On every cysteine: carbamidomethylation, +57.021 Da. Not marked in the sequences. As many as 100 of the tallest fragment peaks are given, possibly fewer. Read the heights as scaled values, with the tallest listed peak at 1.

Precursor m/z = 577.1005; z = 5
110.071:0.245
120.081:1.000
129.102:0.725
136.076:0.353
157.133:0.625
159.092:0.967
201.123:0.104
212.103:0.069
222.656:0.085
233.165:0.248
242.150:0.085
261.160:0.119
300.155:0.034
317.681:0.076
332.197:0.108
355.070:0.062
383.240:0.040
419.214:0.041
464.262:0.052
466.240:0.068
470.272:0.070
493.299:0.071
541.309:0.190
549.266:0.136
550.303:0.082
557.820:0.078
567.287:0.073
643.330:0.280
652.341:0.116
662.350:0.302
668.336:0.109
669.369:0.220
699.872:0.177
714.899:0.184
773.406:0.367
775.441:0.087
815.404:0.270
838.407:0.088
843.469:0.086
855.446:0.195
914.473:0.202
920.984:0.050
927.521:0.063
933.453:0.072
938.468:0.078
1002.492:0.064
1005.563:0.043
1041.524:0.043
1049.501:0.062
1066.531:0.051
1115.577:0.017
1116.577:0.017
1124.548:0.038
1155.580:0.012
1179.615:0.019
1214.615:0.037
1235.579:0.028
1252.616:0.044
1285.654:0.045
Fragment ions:
| m/z | ion |
|---|---|
| 383.240 | y3 +HVK |
| 470.272 | y4 +S |
| 541.309 | y5 +A |
| 669.369 | y6 +Q |
| 855.446 | y7 +W |
| 1041.524 | y8 +W |
| 1155.580 | y9 +N |
| 1252.616 | y10 +P |
| 933.453 | y15(2+) |
| 549.266 | b5 |
| 662.350 | b6 +I |
| 775.441 | b7 +L |
| 920.984 | b16(2+) |
| 129.102 | y1-H2O |
| 652.341 | y6-NH3 |
| 212.103 | internal PN |
| 242.150 | internal LQ |
| 300.155 | internal GEI |
| 110.071 | imm(H) |
| 120.081 | imm(F) |
| 159.092 | imm(W) |
Peptide candidates:
1. FSKGEILQIVNREDPNWWQASHVK | very high, 99%
Mods: none | Calculated monoisotopic mass: 2880.4671 Da | Intensity explained: 51% | Cleavages seen: 12 of 23 | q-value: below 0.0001 | Source protein: Protein PALS2 (PALS2, Q9NZW5) | Measured neutral mass: 2880.466 Da

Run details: The sample originates from Homo sapiens. Digestion enzyme: trypsin. How were the ions fragmented? By HCD.